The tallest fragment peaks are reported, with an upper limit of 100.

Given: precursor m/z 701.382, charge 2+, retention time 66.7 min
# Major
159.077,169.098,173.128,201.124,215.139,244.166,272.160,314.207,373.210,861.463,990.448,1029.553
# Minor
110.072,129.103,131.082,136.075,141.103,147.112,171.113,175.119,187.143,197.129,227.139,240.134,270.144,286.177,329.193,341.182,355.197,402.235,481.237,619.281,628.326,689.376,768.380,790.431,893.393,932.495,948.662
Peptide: SAITPAATSSLSAPK
Match confidence: high
Modified residues: none
Share of listed intensity explained: 82%
Backbone bonds with an ion: 10 of 14
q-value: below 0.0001
From protein: RRM domain-containing protein (LOC100527187, C6T3K0)
Residues: 42-56
Protein's organism: Glycine max
Residues whose order the peaks leave open: S1-A2, S9-L11, S12-A13
Fragment annotation: 129.103 y1-H2O, 131.082 a2, 141.103 int(PA-CO), 147.112 y1, 159.077 b2, 169.098 int(PA), 173.128 int(SL-CO), 187.143 int(IT-CO), 197.129 int(IT-H2O), 201.124 int(SL), 215.139 int(IT), 227.139 y2-NH3, 240.134 int(PAA), 244.166 y2, 270.144 int(TPA), 272.160 b3, 286.177 int(AIT), 341.182 int(TPAA), 355.197 b4-H2O, 373.210 b4, 402.235 y4, 689.376 y7, 790.431 y8, 861.463 y9, 932.495 y10, 1029.553 y11

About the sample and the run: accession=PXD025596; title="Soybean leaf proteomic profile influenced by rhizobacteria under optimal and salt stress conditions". Species sampled: Glycine max. Recorded for this sample: material: leaf; setting: growth chamber, vermiculite; time: 28 days after planting. Protease used: trypsin. Spectrometer: Q Exactive HF.